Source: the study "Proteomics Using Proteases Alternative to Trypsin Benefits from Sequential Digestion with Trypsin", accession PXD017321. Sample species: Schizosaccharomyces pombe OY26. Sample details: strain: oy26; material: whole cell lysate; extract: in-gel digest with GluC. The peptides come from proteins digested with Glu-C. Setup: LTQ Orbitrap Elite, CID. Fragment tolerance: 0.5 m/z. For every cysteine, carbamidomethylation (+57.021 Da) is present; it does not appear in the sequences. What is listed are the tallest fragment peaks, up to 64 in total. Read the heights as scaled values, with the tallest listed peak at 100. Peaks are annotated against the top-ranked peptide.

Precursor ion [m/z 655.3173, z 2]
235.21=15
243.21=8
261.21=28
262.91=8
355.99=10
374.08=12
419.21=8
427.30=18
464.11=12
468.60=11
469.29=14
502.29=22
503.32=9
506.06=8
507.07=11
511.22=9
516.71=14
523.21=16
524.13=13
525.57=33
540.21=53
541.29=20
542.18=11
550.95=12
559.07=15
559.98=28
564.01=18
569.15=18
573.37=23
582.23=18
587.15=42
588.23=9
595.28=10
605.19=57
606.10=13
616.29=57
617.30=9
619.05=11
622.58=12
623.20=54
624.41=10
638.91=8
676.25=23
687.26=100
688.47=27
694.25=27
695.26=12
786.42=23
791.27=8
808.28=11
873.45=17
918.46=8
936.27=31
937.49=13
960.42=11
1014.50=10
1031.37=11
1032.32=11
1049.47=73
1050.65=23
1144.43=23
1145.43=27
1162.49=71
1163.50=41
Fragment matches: y2 (261.21); b2 (262.91); y3 (374.08); b4-H2O (419.21); y4 (502.29); y4 iso1 (503.32); b5-H2O (506.06); b5 (524.13); b6-H2O (605.19); b6-H2O iso1 (606.10); y5 (616.29); y5 iso1 (617.30); b6 (623.20); b7-H2O (676.25); y6 (687.26); b7 (694.25); b7 iso1 (695.26); y7 (786.42); b8-NH3 (791.27); b8 (808.28); y8 (873.45); b9-H2O (918.46); b9 (936.27); y9 (960.42); b10-H2O (1031.37); b10-NH3 (1032.32); b10 (1049.47); b10 iso1 (1050.65); b11-H2O (1144.43); b11-NH3 (1145.43); b11 (1162.49); b11 iso1 (1163.50)
ID: DFSSSVANQLLE - 0.99
Formula: C56H88N14O22
Error: +0.2 ppm
Bond coverage: 10 of 11
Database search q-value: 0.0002
From protein: ATP synthase subunit delta, mitochondrial (atp16, Q9P6R6)